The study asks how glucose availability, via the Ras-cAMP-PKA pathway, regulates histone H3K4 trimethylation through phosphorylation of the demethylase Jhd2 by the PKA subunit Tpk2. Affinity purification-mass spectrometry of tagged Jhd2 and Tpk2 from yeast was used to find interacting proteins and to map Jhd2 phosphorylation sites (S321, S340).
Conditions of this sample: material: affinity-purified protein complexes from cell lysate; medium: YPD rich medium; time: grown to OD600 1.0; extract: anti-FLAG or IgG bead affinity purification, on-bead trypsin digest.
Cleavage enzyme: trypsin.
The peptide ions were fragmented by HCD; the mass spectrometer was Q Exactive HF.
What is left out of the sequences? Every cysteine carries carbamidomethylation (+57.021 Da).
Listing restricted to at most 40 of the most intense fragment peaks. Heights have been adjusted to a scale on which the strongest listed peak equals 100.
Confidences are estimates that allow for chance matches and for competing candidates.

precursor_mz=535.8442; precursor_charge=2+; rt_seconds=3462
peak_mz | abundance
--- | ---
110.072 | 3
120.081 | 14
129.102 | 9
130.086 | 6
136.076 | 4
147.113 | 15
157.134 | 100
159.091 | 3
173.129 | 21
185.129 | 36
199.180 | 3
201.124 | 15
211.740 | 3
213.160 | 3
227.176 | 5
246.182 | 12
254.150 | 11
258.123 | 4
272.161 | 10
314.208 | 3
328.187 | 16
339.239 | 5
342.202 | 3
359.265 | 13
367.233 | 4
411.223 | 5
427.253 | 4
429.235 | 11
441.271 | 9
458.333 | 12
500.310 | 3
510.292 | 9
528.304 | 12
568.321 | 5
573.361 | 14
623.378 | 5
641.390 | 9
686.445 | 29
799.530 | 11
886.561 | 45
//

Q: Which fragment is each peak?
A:
y1 +K	147.11
y2 +V	246.18
y3 +L	359.27
y4 +V	458.33
y5 +D	573.36
y6 +L	686.45
y7 +L	799.53
y8 +S	886.56
b2 +AL	185.13
b3 +S	272.16
y1-H2O	129.10
y1-NH3	130.09
b3-H2O	254.15
b4-H2O	367.23
a2	157.13
internal-LS-CO	173.13
internal-LL-CO	199.18
internal-LS	201.12
internal-VL	213.16
internal-LL	227.18
internal-LSL	314.21
internal-LDV	328.19
internal-LLD	342.20
internal-DVLV	427.25
internal-SLLD	429.24
internal-LLDV	441.27

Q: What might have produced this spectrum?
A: ALSLLDVLVK
P(correct): 0.99